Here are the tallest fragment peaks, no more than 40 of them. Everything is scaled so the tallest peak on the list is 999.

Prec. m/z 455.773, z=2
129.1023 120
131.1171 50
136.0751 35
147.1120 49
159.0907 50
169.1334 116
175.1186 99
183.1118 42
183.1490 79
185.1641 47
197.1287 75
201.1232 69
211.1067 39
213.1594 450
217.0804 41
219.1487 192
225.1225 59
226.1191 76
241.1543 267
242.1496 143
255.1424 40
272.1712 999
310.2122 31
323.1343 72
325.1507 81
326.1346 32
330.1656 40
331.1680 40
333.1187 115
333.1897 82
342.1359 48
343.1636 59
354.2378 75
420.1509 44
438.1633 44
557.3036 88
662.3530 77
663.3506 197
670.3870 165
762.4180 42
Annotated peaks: {"175.1186": "y1 +R", "272.1712": "y2 +P", "557.3036": "y5 +VAD", "670.3870": "y6 +L", "241.1543": "b2 +(+26)-TL", "354.2378": "b3 +L", "255.1424": "y2-NH3", "213.1594": "a2"}
ID: (+26)-TLLVADPR, probability 85%
Modifications: an acetaldehyde adduct on the N-terminus
Calculated monoisotopic mass: 909.5284 Da
Share of listed intensity explained: 49%
Bond coverage: 4 of 7
Protein: Small ribosomal subunit protein uS9 (Rps16, P14131)
Location: 118-125
Precursor neutral mass: 909.531 Da
Order taken from the database: T1-L2, V4-D6

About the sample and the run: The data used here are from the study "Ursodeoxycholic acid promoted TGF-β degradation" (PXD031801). Source species: Mus musculus. Immunoprecipitates run into SDS-PAGE separation gel, excised, in-gel trypsin digestion; nano reverse-phase C18 capillary LC (acetonitrile/formic acid gradient), ESI, Orbitrap Fusion Lumos / Q Exactive tandem MS. The peptides come from proteins digested with trypsin. Instrument and fragmentation method: Orbitrap Fusion Lumos, HCD.